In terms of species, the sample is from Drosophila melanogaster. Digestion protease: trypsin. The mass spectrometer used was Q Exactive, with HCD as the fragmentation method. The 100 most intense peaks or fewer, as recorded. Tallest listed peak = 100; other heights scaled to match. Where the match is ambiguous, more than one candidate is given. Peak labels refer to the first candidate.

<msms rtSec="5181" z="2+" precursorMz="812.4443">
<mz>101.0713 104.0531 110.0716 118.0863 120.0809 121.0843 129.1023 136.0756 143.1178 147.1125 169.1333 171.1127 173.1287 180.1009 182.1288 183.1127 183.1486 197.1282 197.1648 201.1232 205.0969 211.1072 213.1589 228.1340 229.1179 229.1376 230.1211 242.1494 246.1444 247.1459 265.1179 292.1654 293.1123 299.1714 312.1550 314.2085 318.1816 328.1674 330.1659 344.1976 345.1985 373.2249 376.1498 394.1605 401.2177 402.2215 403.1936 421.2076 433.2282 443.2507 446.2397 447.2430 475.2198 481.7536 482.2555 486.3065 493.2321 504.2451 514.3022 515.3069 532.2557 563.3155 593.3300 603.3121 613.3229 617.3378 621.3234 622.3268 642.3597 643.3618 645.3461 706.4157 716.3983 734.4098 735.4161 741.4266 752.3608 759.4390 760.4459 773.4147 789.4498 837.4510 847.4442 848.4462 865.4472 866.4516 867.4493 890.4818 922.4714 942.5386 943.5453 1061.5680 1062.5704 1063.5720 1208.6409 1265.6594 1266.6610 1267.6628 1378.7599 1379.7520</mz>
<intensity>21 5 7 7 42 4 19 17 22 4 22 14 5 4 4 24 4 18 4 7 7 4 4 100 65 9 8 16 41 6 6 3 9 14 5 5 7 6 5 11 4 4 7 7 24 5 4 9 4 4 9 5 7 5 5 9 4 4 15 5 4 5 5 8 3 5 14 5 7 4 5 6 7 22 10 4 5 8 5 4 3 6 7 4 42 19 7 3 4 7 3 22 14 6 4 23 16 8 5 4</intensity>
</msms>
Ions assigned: [(101.07, "immonium Q"), (104.05, "immonium M"), (118.09, "y1"), (120.08, "immonium F"), (121.08, "immonium F 13C"), (136.08, "immonium Y"), (143.12, "GI-CO internal"), (169.13, "PV-CO internal"), (171.11, "GI internal"), (173.13, "TV-CO internal"), (183.11, "TV-H2O internal"), (197.13, "PV internal"), (201.12, "TV internal"), (205.10, "FG internal"), (213.16, "VI internal"), (228.13, "y2-H2O"), (229.12, "y2-NH3"), (229.14, "y2-H2O 13C"), (230.12, "y2-NH3 13C"), (242.15, "IQ internal"), (246.14, "y2"), (247.15, "VF internal"), (265.12, "YE-CO internal"), (292.17, "b2"), (293.11, "YE internal"), (299.17, "GIQ internal"), (312.16, "ETV-H2O internal"), (314.21, "TVI internal"), (318.18, "FGI internal"), (328.17, "MPV internal"), (330.17, "ETV internal"), (344.20, "VIM internal"), (345.20, "VIM internal 13C"), (376.15, "YET-H2O internal"), (394.16, "YET internal"), (401.22, "PVFG internal"), (402.22, "PVFG internal 13C"), (403.19, "b3-H2O"), (421.21, "b3"), (433.23, "b7++"), (443.25, "ETVI internal"), (446.24, "FGIQ internal"), (447.24, "FGIQ internal 13C"), (481.75, "b8++"), (482.26, "b8++ 13C"), (493.23, "YETV internal"), (504.25, "b4-H2O"), (514.30, "PVFGI internal"), (515.31, "PVFGI internal 13C"), (563.32, "y5"), (593.33, "a5"), (603.31, "b5-H2O"), (621.32, "b5"), (622.33, "b5 13C"), (642.36, "PVFGIQ internal"), (643.36, "PVFGIQ internal 13C"), (706.42, "a6"), (716.40, "b6-H2O"), (734.41, "b6"), (735.42, "b6 13C"), (759.44, "y7"), (760.45, "y7 13C"), (837.45, "a7"), (847.44, "b7-H2O"), (848.45, "b7-H2O 13C"), (865.45, "b7"), (866.45, "b7 13C"), (867.45, "b7 13C2"), (890.48, "y8"), (1061.57, "b9"), (1062.57, "b9 13C"), (1063.57, "b9 13C2"), (1208.64, "b10"), (1265.66, "b11"), (1266.66, "b11 13C"), (1267.66, "b11 13C2")]
Possible identities:
1. KYETVIMPVFGIQV - firm, 99%
PTMs: none
Precursor error: -0.1 ppm
Share of listed intensity explained: 88%
Protein match: FACT complex subunit spt16 (dre4, Q8IRG6)
Species: Drosophila melanogaster
Observed mass: 1622.874 Da
Order taken from the database: K1-Y2, T4-V5